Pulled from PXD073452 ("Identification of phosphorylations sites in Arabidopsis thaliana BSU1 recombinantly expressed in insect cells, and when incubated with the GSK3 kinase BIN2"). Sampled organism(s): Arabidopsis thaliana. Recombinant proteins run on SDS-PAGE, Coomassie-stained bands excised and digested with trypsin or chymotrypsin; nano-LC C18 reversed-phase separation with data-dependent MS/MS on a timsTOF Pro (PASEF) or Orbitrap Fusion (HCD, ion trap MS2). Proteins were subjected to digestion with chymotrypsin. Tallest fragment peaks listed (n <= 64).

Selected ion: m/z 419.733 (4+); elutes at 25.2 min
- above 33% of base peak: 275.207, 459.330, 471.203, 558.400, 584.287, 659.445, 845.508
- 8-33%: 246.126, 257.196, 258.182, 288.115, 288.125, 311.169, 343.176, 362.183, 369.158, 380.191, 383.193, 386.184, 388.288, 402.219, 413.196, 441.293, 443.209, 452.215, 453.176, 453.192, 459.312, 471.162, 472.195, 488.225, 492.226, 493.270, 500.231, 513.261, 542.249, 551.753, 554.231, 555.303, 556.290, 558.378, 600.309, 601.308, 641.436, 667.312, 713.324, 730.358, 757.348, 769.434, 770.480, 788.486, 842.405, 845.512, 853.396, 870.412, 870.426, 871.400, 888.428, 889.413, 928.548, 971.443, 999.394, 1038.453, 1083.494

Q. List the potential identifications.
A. QAKC[Carbamidomethyl]LETGETVAIKK
Est. probability: 0.99

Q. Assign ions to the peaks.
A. 257.20 y2-H2O | 258.18 y2-NH3 | 275.21 y2 | 311.17 b3-NH3 | 388.29 y3 | 402.22 internal-KC[Carbamidomethyl]L | 459.33 y4 | 471.20 b4-NH3 | 488.23 b4 | 500.23 b9-H2O²⁺ | 558.40 y5 | 584.29 b5-NH3 | 601.31 b5 | 641.44 y6-H2O | 659.45 y6 | 713.32 b6-NH3 | 730.36 b6 | 770.48 y7-H2O | 788.49 y7 | 845.51 y8 | 870.41 b8-H2O | 871.40 b8-NH3 | 888.43 b8 | 928.55 y9-H2O

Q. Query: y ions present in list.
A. y2, y3, y4, y5, y6, y7 and y8.